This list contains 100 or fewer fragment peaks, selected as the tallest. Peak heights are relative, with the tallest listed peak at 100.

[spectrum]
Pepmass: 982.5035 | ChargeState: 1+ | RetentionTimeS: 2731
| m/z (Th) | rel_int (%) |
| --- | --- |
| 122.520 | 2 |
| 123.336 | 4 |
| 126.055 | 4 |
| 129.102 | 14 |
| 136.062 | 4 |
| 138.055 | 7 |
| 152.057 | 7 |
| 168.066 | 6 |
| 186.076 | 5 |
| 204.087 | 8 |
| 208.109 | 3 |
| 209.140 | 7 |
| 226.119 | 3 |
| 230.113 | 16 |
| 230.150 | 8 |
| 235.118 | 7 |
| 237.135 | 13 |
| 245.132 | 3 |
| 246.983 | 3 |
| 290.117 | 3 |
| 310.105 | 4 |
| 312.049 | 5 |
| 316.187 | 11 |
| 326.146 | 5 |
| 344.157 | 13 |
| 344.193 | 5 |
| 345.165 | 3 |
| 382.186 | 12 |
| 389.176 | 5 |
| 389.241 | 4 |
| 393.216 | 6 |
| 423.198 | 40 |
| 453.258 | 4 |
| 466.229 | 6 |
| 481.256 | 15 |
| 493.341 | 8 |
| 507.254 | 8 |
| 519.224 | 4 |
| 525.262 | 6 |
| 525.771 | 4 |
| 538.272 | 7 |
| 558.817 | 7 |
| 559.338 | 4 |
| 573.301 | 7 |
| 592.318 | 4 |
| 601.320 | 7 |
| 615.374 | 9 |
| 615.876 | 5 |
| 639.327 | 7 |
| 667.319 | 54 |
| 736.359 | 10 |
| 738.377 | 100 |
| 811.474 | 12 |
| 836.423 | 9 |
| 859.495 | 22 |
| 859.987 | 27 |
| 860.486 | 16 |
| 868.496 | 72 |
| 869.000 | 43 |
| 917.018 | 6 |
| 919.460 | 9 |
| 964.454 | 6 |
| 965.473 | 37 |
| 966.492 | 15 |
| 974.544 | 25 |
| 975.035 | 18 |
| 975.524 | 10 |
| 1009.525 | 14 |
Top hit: FPHVGEPSL 99%
Modified residues: none; Formula: C46H67N11O13; Theoretical neutral mass: 981.4920 Da; Precursor error: +4.3 ppm; Matched intensity: 35%; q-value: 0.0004; Protein: NLR family CARD domain-containing protein 3 (NLRC3, Q7RTR2); Residues: 198-206; Species: Homo sapiens; Measured neutral mass: 981.496 Da
Ion assignments:
245.132	b(2)+
316.187	y(3)+
382.186	b(3)+
423.198	internal HVGE
453.258	a(4)+
481.256	b(4)+
538.272	b(5)+
601.320	y(6)+
639.327	a(6)+
667.319	b(6)+
738.377	y(7)+
965.473	precursor-NH3+

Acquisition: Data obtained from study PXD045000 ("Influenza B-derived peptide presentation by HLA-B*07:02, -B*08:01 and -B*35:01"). Source organism: Homo sapiens. Sample details: strain: C1R.B*35:01; material: B-lymphoblastoid cells; genotype: transfected with HLA-B*35:01; treatment: uninfected; extract: HLA class I peptides immunopurified with W6/32 antibody; fraction: pool 9. Keep in mind that nobody digested this sample with a protease before measuring it. The peptides were measured on Q Exactive.